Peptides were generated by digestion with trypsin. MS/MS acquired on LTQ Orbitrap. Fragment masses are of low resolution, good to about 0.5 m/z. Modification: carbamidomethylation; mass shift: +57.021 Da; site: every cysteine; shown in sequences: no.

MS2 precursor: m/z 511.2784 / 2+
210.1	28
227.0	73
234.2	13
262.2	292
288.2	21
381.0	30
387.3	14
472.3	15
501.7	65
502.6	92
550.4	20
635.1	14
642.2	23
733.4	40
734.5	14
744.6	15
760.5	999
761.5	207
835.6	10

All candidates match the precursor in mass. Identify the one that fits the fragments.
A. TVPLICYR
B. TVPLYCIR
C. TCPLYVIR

C, sequence TCPLYVIR. b and y ion matches: 0 for A, 2 for B and 9 for C.

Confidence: almost certain
Explained peaks:
m/z 234.2: a2
m/z 262.2: b2
m/z 288.2: y2
m/z 381.0: y6++
m/z 387.3: y3
m/z 472.3: b4
m/z 502.6: parent-H2O++
m/z 550.4: y4
m/z 760.5: y6
m/z 761.5: y6 isotope